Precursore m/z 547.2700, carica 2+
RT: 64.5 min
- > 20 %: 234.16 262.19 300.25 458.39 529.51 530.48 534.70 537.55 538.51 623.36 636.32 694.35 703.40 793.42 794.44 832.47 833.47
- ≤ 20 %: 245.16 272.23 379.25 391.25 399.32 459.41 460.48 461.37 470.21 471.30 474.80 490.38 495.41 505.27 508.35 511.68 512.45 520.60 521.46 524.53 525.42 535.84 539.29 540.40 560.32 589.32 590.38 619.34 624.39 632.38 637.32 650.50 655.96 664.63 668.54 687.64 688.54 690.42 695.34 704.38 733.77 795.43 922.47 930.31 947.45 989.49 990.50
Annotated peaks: 234.16 a2, 245.16 b2-17, 262.19 b2, 391.25 b3, 458.39 y4, 459.41 y4+i, 490.38 y8^2, 505.27 b4, 538.51 p-18^2, 589.32 y5, 590.38 y5+i, 619.34 b5-17, 636.32 b5, 637.32 b5+i, 703.40 y6, 704.38 y6+i, 832.47 y7, 833.47 y7+i, 947.45 b8
Peptide matches: {"NFENMPLTK": "firm, 99%"}
Mods: none
Elemental formula: C48H76N12O15S
Mass error: -1.8 ppm
Intensity explained: 46%
Bonds covered: 6 of 8
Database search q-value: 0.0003
Source protein: ubiquitinyl hydrolase 1 (A0A8W8JHW4)
Protein positions: 176-184
Taxon: Magallana gigas

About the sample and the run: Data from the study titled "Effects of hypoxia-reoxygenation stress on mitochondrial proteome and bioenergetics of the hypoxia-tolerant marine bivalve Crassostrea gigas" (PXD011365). The sample under study is from Magallana gigas. Sample conditions: material: gill mitochondria; extract: phosphoprotein-enriched mitochondrial proteins. The protein sample was treated with trypsin for digestion. Fragmentation used: CID. MS2 resolution: low (0.5 m/z tolerance).